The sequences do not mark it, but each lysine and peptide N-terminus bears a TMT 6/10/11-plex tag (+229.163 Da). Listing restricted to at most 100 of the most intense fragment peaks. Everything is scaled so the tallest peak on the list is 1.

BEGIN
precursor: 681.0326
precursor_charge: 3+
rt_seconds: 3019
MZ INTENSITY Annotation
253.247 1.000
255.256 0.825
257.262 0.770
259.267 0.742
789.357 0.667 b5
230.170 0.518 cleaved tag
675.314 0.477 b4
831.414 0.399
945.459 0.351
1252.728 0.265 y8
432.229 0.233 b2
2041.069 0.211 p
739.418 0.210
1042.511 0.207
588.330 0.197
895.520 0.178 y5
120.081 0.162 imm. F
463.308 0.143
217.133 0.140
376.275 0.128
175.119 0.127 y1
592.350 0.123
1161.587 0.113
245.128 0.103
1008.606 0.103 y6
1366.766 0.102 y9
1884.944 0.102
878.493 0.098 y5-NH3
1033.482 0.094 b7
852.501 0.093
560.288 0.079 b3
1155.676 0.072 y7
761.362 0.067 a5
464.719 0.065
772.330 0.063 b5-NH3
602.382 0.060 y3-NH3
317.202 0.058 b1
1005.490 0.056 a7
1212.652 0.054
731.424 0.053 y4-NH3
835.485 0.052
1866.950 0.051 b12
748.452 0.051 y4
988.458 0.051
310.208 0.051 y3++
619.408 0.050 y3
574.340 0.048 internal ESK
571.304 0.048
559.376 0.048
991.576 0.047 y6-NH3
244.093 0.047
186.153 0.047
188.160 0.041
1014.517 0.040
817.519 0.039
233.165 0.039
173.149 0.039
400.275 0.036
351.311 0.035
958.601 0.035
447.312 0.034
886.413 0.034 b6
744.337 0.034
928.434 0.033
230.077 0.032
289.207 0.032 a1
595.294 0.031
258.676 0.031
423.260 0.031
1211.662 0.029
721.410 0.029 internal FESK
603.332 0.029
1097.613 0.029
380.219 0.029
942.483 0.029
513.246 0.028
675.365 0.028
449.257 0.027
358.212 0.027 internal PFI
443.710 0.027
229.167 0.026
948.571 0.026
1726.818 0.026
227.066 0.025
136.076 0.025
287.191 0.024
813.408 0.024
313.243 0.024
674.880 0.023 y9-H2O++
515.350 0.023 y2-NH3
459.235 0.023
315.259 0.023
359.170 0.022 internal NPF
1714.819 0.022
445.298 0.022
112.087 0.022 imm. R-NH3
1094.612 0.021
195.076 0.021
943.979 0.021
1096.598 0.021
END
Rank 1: SDQDNPFIFESKR
Chance of being right: 99%
Modifications: only the fixed ones; Elemental formula: C85[13C]8H143N21[15N]2O28; Precursor mass error: +3.8 ppm; Matched intensity: 37%

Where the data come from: Sample from Lathyrus oleraceus subsp. oleraceus. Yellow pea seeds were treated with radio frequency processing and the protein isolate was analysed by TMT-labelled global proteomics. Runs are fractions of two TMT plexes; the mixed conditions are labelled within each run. Proteins were subjected to digestion with trypsin. Instrument = Q Exactive.